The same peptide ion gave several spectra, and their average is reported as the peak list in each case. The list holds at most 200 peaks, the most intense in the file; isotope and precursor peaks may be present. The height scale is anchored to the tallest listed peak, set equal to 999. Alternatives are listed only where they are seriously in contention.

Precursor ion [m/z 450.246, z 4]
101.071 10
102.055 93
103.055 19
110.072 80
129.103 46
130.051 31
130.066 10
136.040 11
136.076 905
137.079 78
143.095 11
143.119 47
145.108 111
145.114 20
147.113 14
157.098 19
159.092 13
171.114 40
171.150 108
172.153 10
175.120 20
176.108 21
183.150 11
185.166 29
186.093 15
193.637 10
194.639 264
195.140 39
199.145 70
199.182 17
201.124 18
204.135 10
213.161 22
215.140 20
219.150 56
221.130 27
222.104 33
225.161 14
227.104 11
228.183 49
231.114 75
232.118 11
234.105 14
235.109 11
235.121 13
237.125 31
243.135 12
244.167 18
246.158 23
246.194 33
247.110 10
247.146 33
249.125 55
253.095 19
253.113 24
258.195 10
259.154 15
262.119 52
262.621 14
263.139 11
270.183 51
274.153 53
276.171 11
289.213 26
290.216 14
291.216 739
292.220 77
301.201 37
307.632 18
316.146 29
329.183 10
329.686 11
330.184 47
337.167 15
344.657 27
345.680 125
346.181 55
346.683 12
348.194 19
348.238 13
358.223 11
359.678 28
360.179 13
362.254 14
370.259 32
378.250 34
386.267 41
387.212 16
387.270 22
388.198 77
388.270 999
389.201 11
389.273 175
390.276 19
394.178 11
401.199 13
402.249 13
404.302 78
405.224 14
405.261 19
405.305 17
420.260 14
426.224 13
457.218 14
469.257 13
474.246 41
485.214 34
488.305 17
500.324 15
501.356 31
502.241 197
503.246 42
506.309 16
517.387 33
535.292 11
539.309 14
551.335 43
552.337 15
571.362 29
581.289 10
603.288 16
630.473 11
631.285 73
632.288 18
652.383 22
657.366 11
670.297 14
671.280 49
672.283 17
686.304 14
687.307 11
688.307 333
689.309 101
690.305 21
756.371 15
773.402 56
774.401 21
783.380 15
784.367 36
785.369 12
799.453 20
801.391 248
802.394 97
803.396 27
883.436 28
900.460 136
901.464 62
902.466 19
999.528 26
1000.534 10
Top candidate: [+144.1021]-ENNEGIVVFTYPK[+144.1021]
Probability: 99%
Next best: none
Modifications: an iTRAQ 4-plex tag on the N-terminus and an iTRAQ 4-plex tag on K13
Elemental formula: C77[13C]6H128N18[15N]2O24
Calculated mass: 1796.9552 Da
Order not fixed by the main ion series: none
Marked peaks: 291.22 y1; 388.27 y2; 194.64 y2++; 551.34 y3; 276.17 y3++; 652.38 y4; 799.45 y5; 274.15 b1; 388.20 b2; 502.24 b3; 631.29 b4; 688.31 b5; 801.39 b6; 900.46 b7; 999.53 b8; 370.26 y2-H2O; 485.21 b3-NH3; 670.30 b5-H2O; 671.28 b5-NH3; 783.38 b6-H2O; 784.37 b6-NH3; 883.44 b7-NH3; 246.16 a1; 474.25 a3; 603.29 a4; 773.40 a6; 143.12 int(GI-CO); 171.11 int(GI); 171.15 int(VV-CO); 185.17 int(IV-CO); 199.15 int(VV); 213.16 int(IV); 219.15 int(VF-CO); 221.13 int(FT-CO); 231.11 int(FT-H2O); 247.15 int(VF); 249.13 int(FT); 270.18 int(GIV); 330.18 int(VFT-H2O); 348.19 int(VFT); 102.06 Imm-E; 136.08 Imm-Y; 145.11 cleaved tag; 137.08 Imm-Y 13C; 172.15 int(VV-CO) 13C; 195.14 y2++ 13C; 232.12 int(FT-H2O) 13C; 292.22 y1 13C; 389.20 b2 13C; 389.27 y2 13C; 390.28 y2 13C2; 503.25 b3 13C; 552.34 y3 13C; 632.29 b4 13C; 672.28 b5-NH3 13C; 689.31 b5 13C; 690.31 b5 13C2; 774.40 a6 13C; 785.37 b6-NH3 13C; 802.39 b6 13C; 803.40 b6 13C2; 901.46 b7 13C; 902.47 b7 13C2; 1000.53 b8 13C

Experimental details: Organism(s): Plasmodium falciparum. Fragmented by HCD.